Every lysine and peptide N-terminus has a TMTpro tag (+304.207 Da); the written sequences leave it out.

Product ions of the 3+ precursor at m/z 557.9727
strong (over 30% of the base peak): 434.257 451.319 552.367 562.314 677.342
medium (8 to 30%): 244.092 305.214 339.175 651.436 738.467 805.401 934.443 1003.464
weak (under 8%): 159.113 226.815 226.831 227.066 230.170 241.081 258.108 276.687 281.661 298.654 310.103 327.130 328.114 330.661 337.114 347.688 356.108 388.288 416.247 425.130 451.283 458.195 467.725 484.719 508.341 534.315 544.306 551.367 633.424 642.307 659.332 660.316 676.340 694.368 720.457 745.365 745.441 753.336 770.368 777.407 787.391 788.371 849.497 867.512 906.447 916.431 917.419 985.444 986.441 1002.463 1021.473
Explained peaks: 451.319 y1, 552.367 y2, 276.687 y2(2+), 651.436 y3, 738.467 y4, 867.512 y5, 434.257 b1, 562.314 b2, 677.342 b3, 805.401 b4, 934.443 b5, 1021.473 b6, 633.424 y3-H2O, 720.457 y4-H2O, 849.497 y5-H2O, 544.306 b2-H2O, 659.332 b3-H2O, 660.316 b3-NH3, 787.391 b4-H2O, 788.371 b4-NH3, 916.431 b5-H2O, 917.419 b5-NH3, 1003.464 b6-H2O, 534.315 a2, 777.407 a4, 906.447 a5, 244.092 internal QD, 258.108 internal QE, 305.214 cleaved tag
Ranking:
#1 EQDQESVTK (confidence 99%)
Modifications: only the fixed ones
Molecular formula: C58[13C]14H120N14[15N]4O26
Monoisotopic mass: 1670.8972 Da
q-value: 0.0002
Source protein: General secretion pathway protein D (gspD, Q6MMM9)
Residues: 663-671
Protein's organism: Bdellovibrio bacteriovorus
Order taken from the database: none

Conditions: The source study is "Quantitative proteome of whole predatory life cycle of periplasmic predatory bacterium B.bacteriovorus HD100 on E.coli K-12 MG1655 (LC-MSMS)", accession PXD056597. The sample was sourced from Bdellovibrio bacteriovorus HD100. Sample conditions: strain: HD100 and K-12 MG1655; material: cell pellet; genotype: wild type; medium: Ca/HEPES buffer. Digestion: trypsin. Data were collected on Orbitrap Fusion Lumos.